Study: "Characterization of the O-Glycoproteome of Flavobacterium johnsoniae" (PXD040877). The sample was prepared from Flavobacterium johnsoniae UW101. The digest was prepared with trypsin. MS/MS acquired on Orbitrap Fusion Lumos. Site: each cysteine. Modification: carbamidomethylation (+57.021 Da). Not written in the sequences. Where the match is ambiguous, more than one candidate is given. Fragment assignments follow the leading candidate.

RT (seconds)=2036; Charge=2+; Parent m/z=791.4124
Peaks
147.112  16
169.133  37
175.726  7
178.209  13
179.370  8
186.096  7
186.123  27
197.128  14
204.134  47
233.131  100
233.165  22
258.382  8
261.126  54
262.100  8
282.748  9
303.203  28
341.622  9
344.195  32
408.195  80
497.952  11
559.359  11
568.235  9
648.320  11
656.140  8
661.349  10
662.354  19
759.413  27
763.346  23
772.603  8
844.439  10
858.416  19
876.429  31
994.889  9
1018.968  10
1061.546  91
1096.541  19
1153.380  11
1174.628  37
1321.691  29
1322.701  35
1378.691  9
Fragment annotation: 147.11 y1 +K, 204.13 y2 +G, 303.20 y3 +V, 648.32 y6 +ESE, 763.35 y7 +D, 876.43 y8 +I, 1061.55 y10 +GK, 1174.63 y11 +I, 1321.69 y12 +F, 661.35 y12^2, 261.13 b2 +M[Oxidation]I, 408.20 b3 +F, 1378.69 b12, 186.12 y2-H2O, 858.42 y8-H2O, 197.13 b2-CH4SO, 344.20 b3-CH4SO, 233.13 a2, 759.41 precursor-CH4SO^2, 1322.70 y12 M+1
Best candidate: M[Oxidation]IFIGKIDESEVGK
Confidence in the match: 0.99
Formula: C70H116N16O23S | Mass error: -1.1 ppm | Share of listed intensity explained: 74% | Species: Flavobacterium johnsoniae | Observed mass: 1580.810 Da